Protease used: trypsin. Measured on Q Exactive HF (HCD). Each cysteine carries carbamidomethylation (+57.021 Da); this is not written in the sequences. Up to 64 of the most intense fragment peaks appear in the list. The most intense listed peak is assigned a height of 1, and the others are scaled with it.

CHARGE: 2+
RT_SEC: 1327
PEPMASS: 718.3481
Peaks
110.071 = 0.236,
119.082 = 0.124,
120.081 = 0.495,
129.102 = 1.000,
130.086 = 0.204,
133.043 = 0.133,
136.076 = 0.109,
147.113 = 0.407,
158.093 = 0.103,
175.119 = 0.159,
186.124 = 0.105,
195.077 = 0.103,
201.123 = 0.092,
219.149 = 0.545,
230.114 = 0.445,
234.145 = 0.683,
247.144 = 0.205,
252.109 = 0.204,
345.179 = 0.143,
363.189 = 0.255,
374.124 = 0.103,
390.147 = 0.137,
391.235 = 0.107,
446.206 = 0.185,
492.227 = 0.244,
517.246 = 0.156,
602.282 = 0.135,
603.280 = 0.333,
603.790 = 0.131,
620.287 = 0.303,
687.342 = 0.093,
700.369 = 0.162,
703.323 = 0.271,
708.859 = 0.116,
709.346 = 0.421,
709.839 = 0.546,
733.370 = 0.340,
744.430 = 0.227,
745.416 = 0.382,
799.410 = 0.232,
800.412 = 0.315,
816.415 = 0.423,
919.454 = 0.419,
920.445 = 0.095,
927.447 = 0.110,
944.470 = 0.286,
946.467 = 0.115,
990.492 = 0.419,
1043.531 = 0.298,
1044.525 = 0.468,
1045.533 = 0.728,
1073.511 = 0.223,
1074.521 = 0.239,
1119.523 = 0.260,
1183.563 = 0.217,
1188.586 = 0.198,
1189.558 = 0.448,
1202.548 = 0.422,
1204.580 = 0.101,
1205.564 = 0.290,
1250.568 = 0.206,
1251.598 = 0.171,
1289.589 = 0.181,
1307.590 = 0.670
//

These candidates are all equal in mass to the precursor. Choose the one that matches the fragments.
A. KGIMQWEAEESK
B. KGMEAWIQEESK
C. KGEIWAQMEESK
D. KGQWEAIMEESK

It is B, KGMEAWIQEESK. Count the b and y ions that match: 11 for A, 20 for B, 11 for C and 11 for D.

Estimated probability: 99%
Fragment ions: 147.113 = y1, 234.145 = y2, 363.189 = y3, 492.227 = y4, 620.287 = y5, 733.370 = y6, 919.454 = y7, 990.492 = y8, 1119.523 = y9, 1250.568 = y10, 1307.590 = y11, 186.124 = b2, 446.206 = b4, 517.246 = b5, 703.323 = b6, 816.415 = b7, 944.470 = b8, 1073.511 = b9, 1202.548 = b10, 1289.589 = b11, 129.102 = y1-H2O, 130.086 = y1-NH3, 345.179 = y3-H2O, 602.282 = y5-H2O, 927.447 = b8-NH3, 709.346 = precursor-H2O++, 709.839 = precursor-NH3++, 1074.521 = b9 M+1